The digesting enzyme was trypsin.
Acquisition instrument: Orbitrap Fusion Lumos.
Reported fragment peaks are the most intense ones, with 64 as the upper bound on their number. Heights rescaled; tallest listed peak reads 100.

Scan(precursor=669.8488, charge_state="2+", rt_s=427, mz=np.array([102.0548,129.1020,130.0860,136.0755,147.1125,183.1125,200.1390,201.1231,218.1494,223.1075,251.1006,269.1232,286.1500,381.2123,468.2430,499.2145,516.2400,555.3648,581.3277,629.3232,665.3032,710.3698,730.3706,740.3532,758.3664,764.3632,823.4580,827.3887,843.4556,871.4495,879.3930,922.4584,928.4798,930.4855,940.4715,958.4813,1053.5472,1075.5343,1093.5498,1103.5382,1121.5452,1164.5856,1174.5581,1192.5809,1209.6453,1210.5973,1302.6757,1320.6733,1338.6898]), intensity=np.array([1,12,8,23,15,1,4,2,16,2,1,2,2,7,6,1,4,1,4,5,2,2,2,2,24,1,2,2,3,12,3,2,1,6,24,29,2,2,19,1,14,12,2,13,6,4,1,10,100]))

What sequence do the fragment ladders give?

Precursor m/z = 669.8488, charge = 2+, neutral mass = 1337.683 Da.

For the y series, read from the C-terminus and start from water plus a proton (19.018):
y1 147.1125: +128.0947 = K
y2 218.1494: +71.0369 = A
y3 381.2123: +163.0629 = Y
y4 468.2430: +87.0307 = S
y5 581.3277: +113.0847 = L/I
y6 710.3698: +129.0421 = E
y7 823.4580: +113.0882 = L/I
y9 1053.5472: +230.0892 = perhaps E + T, or M + V (order unknown)
y10 1209.6453: +156.0981 = R
Beyond the last y ion, up to the whole peptide (MH+): 129.05 = E

For the b series, read from the N-terminus and start from a proton (1.007):
b2 286.1500: +285.1427 = perhaps E + R, or V + W (order unknown)
b4 516.2400: +230.0900 = perhaps E + T, or M + V (order unknown)
b5 629.3232: +113.0832 = L/I
b6 758.3664: +129.0432 = E
b7 871.4495: +113.0831 = L/I
b8 958.4813: +87.0318 = S
b9 1121.5452: +163.0639 = Y
b10 1192.5809: +71.0357 = A
Final b -> MH+ less water: 128.10 = K

That gives ER[gap 230.0900]LELSYAK; these steps do not settle the rest. L stands for leucine or isoleucine, which have the same mass.

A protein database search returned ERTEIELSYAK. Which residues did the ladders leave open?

TE accounts for the 230.0900 gap (calc. 230.090).
Its calculated mass is 1337.683 Da, and the precursor gives 1337.683.

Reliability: 0.99
Marked peaks: {"p": 1338.69, "b8": 958.48, "b6": 758.37, "b8-H2O": 940.47, "Y immonium": 136.08, "a9": 1093.55, "y2": 218.15, "y1": 147.11, "b9": 1121.55, "b10": 1192.58, "a10": 1164.59, "y1-H2O": 129.10, "b7": 871.45, "y1-NH3": 130.09, "y3": 381.21, "y10": 1209.65, "a8": 930.49, "y4": 468.24, "b5": 629.32, "b4": 516.24, "y5": 581.33, "y2-H2O": 200.14, "a7": 843.46, "y9": 1053.55, "y6": 710.37, "a6": 730.37, "b2-NH3": 269.12, "y7": 823.46, "b6-H2O": 740.35, "y2-NH3": 201.12, "b2": 286.15, "int(SY-CO)": 223.11, "b9-H2O": 1103.54, "a1": 102.05, "int(SY)": 251.10, "b4-NH3": 499.21}